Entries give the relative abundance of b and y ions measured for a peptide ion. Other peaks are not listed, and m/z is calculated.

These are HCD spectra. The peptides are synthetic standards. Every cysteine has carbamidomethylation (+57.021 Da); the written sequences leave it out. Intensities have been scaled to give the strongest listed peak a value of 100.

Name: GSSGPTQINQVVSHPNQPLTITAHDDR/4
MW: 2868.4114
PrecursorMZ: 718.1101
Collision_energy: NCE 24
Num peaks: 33
145.061 11 b2
175.119 6 y1
289.114 11 b4
290.146 22 y2
307.138 6 y5 2+
357.662 11 y6 2+
405.173 6 y3
414.204 6 y7 2+
464.728 6 y8 2+
542.232 22 y4
569.796 11 y10 2+
600.971 11 y16 3+
613.269 22 y5
615.273 11 b7
676.680 11 y18 3+
714.694 72 y19 3+
728.357 6 b8
739.373 39 y13 2+
752.389 100 y20 3+
795.075 39 y21 3+
827.401 11 y7
828.758 22 y22 3+
851.419 11 y15 2+
861.109 94 y23 3+
866.424 17 b17 2+
880.116 28 y24 3+
900.953 17 y16 2+
909.127 11 y25 3+
928.448 22 y8
950.487 11 y17 2+
1014.516 6 y18 2+
1071.538 11 y19 2+
1138.585 6 y10

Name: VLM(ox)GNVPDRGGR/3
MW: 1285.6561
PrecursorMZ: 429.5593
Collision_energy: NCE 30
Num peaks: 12
175.119 13 y1
213.160 14 b2
223.135 10 y4 2+
289.162 4 y3
329.175 12 y6 2+
378.709 5 y7 2+
435.731 6 y8 2+
445.263 9 y4
464.241 81 y9 2+
537.759 100 y10 2+
594.301 25 y11 2+
657.343 5 y6

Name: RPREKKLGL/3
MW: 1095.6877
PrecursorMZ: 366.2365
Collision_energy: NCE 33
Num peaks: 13
132.102 88 y1
189.123 67 y2
205.635 15 b3 2+
254.161 27 b2
270.156 13 b4 2+
334.204 30 b5 2+
398.251 100 b6 2+
454.793 22 b7 2+
470.801 35 y8 2+
483.304 40 b8 2+
539.305 14 b4
667.400 23 b5
795.495 11 b6

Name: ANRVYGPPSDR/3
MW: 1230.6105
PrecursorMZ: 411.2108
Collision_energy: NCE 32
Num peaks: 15
175.119 22 y1
237.619 3 y4 2+
286.145 14 y5 2+
290.146 2 y2
342.188 16 b3
377.178 9 y3
441.257 8 b4
474.231 100 y4
523.773 3 y9 2+
571.283 10 y5
580.794 5 y10 2+
604.320 5 b5
628.305 12 y6
661.342 64 b6
791.368 3 y7

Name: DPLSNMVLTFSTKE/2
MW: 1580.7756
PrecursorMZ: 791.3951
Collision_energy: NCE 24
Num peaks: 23
148.060 8 y1
213.087 42 b2
276.155 33 y2
326.171 75 b3
377.203 25 y3
413.203 58 b4
464.235 83 y4
527.246 25 b5
611.304 58 y5
658.286 50 b6
685.355 17 y12 2+
712.351 83 y6
717.869 25 b13 2+
733.882 33 y13 2+
757.355 67 b7
825.435 100 y7
870.439 42 b8
924.504 67 y8
971.487 25 b9
1055.544 33 y9
1118.555 17 b10
1169.587 50 y10
1256.619 75 y11

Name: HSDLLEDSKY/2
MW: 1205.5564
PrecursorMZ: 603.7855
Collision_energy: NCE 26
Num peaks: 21
182.081 16 y1
225.098 32 b2
310.176 22 y2
340.125 14 b3
348.172 3 b6 2+
397.208 59 y3
405.685 2 b7 2+
449.201 1 b8 2+
453.209 22 b4
512.235 13 y4
513.249 19 b9 2+
566.293 40 b5
641.278 14 y5
695.336 40 b6
754.362 9 y6
810.363 100 b7
867.446 9 y7
897.395 85 b8
982.473 27 y8
1025.490 15 b9
1069.505 41 y9

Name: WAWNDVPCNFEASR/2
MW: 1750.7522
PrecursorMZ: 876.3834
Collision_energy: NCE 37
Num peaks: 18
175.119 10 y1
258.124 17 b2
262.151 3 y2
333.188 11 y3
444.203 4 b3
462.231 3 y4
490.716 3 y8 2+
558.246 2 b4
609.299 4 y5
673.273 2 b5
723.342 5 y6
883.373 6 y7
980.425 100 y8
1079.494 22 y9
1194.521 10 y10
1308.564 12 y11
1494.643 5 y12
1565.680 2 y13

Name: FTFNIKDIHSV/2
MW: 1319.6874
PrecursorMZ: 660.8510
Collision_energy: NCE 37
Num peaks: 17
118.086 11 y1
205.118 35 y2
249.123 88 b2
342.177 100 y3
349.695 6 y6 2+
455.261 28 y4
463.259 7 y8 2+
510.235 22 b4
536.793 10 y9 2+
570.288 24 y5
623.319 11 b5
698.383 59 y6
811.467 21 y7
866.441 34 b7
925.510 20 y8
979.525 14 b8
1072.579 12 y9

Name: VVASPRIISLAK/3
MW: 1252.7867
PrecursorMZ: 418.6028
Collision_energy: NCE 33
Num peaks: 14
147.113 56 y1
199.144 23 b2
218.150 42 y2
270.181 2 b3
331.234 4 y3
418.266 9 y4
449.298 12 y8 2+
492.814 14 y9 2+
528.332 100 y10 2+
577.866 41 y11 2+
644.434 2 y6
897.588 7 y8
984.620 4 y9
1055.657 2 y10

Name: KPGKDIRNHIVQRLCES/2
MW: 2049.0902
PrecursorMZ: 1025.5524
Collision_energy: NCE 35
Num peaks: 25
226.155 3 b2
283.176 3 b3
411.271 2 b4
526.298 9 b5
628.314 1 y10 2+
629.873 2 b11 2+
639.382 2 b6
664.308 3 y5
693.902 3 b12 2+
706.365 3 y11 2+
762.907 100 y12 2+
771.952 7 b13 2+
792.367 3 y6
795.484 2 b7
820.420 7 y13 2+
884.468 3 y14 2+
891.435 5 y7
912.979 18 y15 2+
961.505 9 y16 2+
973.031 20 b16 2+
1004.519 11 y8
1046.585 2 b9
1141.578 4 y9
1159.669 2 b10
1255.621 4 y10

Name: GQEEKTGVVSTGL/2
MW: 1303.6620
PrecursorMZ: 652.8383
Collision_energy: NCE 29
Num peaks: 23
132.102 29 y1
186.087 90 b2
189.123 100 y2
290.171 77 y3
315.130 22 b3
377.203 48 y4
415.206 9 b8 2+
444.173 17 b4
464.740 12 b9 2+
476.271 19 y5
508.256 7 b10 2+
572.267 12 b5
632.361 2 y7
730.337 13 b7
733.409 5 y8
829.405 87 b8
861.504 15 y9
928.473 99 b9
990.547 20 y10
1015.505 40 b10
1116.553 14 b11
1119.589 44 y11
1173.575 12 b12